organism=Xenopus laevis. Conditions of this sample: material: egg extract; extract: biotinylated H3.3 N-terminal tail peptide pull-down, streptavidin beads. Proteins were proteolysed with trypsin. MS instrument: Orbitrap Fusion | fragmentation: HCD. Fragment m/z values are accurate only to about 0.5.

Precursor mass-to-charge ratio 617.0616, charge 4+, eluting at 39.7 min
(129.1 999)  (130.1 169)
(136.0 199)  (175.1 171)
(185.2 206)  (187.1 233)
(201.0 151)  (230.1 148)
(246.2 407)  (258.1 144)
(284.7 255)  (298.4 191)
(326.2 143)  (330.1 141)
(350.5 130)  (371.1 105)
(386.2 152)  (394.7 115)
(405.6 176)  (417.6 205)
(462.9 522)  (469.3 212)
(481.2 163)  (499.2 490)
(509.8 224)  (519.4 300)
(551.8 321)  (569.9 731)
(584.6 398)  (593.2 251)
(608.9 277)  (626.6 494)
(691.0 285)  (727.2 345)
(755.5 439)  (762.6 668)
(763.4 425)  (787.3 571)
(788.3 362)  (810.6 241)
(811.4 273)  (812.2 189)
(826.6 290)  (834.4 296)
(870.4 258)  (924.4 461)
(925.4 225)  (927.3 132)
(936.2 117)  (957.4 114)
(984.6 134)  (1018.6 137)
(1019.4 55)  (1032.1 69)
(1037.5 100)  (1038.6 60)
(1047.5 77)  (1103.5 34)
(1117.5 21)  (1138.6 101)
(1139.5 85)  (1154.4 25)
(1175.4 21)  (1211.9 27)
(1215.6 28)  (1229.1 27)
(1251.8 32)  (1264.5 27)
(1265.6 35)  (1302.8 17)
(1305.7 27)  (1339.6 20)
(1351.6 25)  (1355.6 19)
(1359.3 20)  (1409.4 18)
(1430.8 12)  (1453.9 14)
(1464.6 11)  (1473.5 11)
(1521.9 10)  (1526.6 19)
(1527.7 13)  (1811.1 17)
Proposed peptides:
#1 AGEKIPMTQEEITLHGHAFEAR | 99%
PTMs: none
Formula: C107H169N31O34S
Mass error: +0.2 ppm
Intensity explained: 60%
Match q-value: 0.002
Peptide ends: one end was not made by the enzyme
Stretches of unproven order: A1-G2, P6-M7, T8-Q9, G16-H17, A18-E20
Annotated peaks:
129.1 b2+
175.1 y1+
230.1 a3+
246.2 y2+
258.1 b3+
386.2 b4+
462.9 y8++
481.2 b5-H2O+
499.2 b5+
519.4 y9++
569.9 y10++
593.2 y5+
626.6 y11++
691.0 y12++
727.2 b7+
755.5 y13++
762.6 b14-H2O++
787.3 y7+
788.3 y7+ iso1
810.6 y14-H2O++
811.4 b8-NH3+
870.4 y15++
924.4 y8+
925.4 y8+ iso1
1037.5 y9+
1038.6 y9+ iso1
1138.6 y10+
1139.5 y10+ iso1
1251.8 y11+